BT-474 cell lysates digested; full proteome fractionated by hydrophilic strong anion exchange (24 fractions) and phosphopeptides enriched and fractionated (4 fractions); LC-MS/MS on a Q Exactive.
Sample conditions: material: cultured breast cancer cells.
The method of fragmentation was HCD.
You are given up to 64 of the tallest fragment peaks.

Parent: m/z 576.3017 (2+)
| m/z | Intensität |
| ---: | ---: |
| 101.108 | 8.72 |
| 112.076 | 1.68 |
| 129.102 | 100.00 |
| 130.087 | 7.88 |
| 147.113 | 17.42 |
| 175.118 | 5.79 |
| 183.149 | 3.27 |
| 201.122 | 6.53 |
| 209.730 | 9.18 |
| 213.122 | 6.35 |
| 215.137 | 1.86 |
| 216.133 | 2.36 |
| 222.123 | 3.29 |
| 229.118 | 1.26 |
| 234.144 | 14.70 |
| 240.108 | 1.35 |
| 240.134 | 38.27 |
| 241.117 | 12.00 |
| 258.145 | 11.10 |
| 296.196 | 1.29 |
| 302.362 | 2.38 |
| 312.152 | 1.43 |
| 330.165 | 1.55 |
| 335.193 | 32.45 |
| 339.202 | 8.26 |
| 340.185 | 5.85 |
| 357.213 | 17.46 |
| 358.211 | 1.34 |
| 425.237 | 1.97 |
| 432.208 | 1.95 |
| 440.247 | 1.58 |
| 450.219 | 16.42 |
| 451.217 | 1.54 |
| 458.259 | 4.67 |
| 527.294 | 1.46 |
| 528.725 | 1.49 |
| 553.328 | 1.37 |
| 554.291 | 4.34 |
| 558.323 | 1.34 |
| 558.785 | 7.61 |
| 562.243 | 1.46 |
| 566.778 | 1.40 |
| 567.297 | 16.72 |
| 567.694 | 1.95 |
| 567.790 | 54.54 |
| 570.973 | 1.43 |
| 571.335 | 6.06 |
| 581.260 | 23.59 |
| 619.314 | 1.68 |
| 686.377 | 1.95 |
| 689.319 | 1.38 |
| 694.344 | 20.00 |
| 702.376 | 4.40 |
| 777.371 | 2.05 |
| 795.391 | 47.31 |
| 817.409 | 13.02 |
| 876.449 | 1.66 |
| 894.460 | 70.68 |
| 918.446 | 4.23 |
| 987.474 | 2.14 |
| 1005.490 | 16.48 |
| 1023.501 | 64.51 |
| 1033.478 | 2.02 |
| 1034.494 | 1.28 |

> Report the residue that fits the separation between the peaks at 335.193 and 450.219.
With a residue mass of 115.027, aspartate (D) matches the gap of 115.026.

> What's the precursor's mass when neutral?
Take the m/z, subtract 1.00728, multiply what remains by 2, and you get 1150.589 Da.

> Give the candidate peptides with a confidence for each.
KEVTLMDTSK
Estimated confidence: confident, 99%
Not ruled out: none

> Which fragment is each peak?
a1 101.108, y1-H2O 129.102, y1-NH3 130.087, y1 147.113, int(VT) 201.122, int(TL) 215.137, y2-H2O 216.133, int(EV) 229.118, y2 234.144, b2-H2O 240.134, b2-NH3 241.117, b2 258.145, int(EVT-H2O) 312.152, int(EVT) 330.165, y3 335.193, b3-H2O 339.202, b3-NH3 340.185, b3 357.213, y4-H2O 432.208, b4-H2O 440.247, y4 450.219, b8-NH3++ 451.217, b4 458.259, b5-H2O 553.328, prec-H2O++ 567.297, prec-NH3++ 567.790, y5 581.260, y6 694.344, y7 795.391, b7 817.409, y8-H2O 876.449, y8 894.460, b9-H2O 987.474, b9 1005.490, y9 1023.501

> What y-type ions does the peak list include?
y1, y2, y3, y4, y5, y6, y7, y8 and y9.

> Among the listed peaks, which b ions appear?
b2, b3, b4, b7 and b9.

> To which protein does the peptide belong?
Ephrin type-A receptor 1 (EPHA1, P21709), residues 26 to 35.

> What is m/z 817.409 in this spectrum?
m/z 817.409 is identified as b7, representing the first 7 residues (KEVTLMD), charge 1+.